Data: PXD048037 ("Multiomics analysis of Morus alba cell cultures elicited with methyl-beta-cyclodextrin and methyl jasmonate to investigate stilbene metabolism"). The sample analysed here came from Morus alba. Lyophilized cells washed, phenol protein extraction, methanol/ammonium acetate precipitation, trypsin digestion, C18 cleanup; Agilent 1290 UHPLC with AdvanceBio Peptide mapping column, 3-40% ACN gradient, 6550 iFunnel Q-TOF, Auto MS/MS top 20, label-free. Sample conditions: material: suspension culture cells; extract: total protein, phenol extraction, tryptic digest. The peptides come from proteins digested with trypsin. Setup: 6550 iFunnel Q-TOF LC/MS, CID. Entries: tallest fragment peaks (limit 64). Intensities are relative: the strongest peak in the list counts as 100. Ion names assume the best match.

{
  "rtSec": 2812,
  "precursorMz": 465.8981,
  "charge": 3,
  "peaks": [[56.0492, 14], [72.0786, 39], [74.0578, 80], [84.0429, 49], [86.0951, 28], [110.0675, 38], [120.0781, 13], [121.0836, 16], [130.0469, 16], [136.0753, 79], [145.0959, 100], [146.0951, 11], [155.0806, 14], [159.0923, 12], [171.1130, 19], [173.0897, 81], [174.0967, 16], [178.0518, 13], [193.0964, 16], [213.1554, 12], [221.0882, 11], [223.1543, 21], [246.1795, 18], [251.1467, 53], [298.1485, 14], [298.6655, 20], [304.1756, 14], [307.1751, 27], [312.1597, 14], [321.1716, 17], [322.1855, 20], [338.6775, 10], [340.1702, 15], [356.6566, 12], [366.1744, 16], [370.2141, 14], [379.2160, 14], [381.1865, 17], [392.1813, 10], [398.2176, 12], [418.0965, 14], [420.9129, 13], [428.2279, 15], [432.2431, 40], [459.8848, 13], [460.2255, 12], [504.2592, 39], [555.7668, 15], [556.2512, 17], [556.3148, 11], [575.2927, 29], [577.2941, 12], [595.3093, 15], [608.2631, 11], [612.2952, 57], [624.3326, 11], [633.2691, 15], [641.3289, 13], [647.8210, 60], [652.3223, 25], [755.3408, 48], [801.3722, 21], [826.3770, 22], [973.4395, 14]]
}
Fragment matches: 246.1795 is y2+ +VK, 432.2431 is y4+ +GE, 595.3093 is y5+ +Y, 652.3223 is y6+ +G, 755.3408 is y7+ +C, 826.3770 is y8+ +A, 973.4395 is y9+ +F, 612.2952 is y11++ +LH, 647.8210 is y12++ +A, 173.0897 is b2+ +TA, 641.3289 is b6+, 321.1716 is b6++, 801.3722 is b8+ +CG, 577.2941 is y5-H2O+, 155.0806 is b2-H2O+, 392.1813 is b8-H2O++, 145.0959 is a2+, 459.8848 is parent-H2O+++, 460.2255 is parent-NH3+++, 223.1543 is LH-CO internal, 251.1467 is LH internal, 322.1855 is ALH internal, 398.2176 is LHF internal, 72.0786 is Imm-V, 84.0429 is Imm-E-H2O, 86.0951 is Imm-L/I, 120.0781 is Imm-F, 136.0753 is Imm-Y
Top candidate: TALHFACGYGEVK [0.99]
PTMs: none
Formula: C63H94N16O18S
Calculated mass: 1394.6653 Da
Bond coverage: 9 of 12